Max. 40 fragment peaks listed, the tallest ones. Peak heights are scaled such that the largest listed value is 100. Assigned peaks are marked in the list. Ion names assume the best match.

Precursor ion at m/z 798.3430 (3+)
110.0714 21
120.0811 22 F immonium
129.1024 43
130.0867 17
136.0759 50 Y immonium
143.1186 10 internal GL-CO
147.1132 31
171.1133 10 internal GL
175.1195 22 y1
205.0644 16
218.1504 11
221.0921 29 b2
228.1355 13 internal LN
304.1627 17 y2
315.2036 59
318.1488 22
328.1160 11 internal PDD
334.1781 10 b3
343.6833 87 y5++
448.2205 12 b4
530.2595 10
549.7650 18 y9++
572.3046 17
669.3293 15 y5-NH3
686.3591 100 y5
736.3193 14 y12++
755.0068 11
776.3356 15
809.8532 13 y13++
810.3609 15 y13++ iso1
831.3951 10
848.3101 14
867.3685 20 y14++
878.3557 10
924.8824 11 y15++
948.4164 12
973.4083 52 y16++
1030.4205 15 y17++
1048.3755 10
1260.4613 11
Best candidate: YGLNPDDFEEDAEPDPREER
P(correct): 0.99
Not ruled out: none
Modified residues: none
Formula: C101H145N27O41
Calculated mass: 2392.0091 Da
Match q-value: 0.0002
Residues whose order the peaks leave open: Y1-G2, E9-D11, A12-D15, P16-E18

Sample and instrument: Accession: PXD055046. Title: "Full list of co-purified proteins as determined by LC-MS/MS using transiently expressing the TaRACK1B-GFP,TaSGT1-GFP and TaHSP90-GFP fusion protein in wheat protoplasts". The analysed material came from Triticum aestivum. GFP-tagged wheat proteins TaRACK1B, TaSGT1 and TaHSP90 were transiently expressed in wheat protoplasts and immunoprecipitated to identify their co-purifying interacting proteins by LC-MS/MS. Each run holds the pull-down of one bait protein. Sample details: material: protoplasts; genotype: transient expression of TaSGT1-GFP; treatment: bait TaSGT1-GFP; time: 16 h after transfection; extract: immunoprecipitation eluate. Digestion enzyme: trypsin. The data were collected using HCD fragmentation.